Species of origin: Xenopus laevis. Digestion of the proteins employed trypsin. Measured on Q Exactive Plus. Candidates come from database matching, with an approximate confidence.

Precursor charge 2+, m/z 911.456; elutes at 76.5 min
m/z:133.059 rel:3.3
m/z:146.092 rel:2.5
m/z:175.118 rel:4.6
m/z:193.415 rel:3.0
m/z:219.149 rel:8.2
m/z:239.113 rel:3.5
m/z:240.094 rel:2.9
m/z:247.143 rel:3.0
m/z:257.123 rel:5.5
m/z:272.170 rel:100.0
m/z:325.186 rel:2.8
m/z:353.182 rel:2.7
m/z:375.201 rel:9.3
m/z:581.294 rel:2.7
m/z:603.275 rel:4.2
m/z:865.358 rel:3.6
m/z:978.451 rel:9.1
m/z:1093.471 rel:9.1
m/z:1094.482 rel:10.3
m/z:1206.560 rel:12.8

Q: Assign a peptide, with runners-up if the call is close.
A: FVQQLLDLFDSEDPR
Confidence in the match: 0.99
Lower-ranked matches: none

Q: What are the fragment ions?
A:
- 175.118: y1
- 219.149: a2
- 247.143: b2
- 257.123: internal QQ
- 272.170: y2
- 375.201: b3
- 603.275: y5
- 865.358: y7
- 978.451: y8
- 1093.471: y9
- 1094.482: y9 iso1
- 1206.560: y10

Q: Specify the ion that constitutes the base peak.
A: m/z: 272.170 | Ion: y2 | Description: the last 2 residues (PR), charge 1+

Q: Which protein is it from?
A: Serine/threonine protein phosphatase 2A regulatory subunit (ppp2r5b.L, Q6DFL3), residues 177 to 191; number of other genes with the same peptide: 1.

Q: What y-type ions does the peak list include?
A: y1, y2, y5, y7, y8, y9 and y10.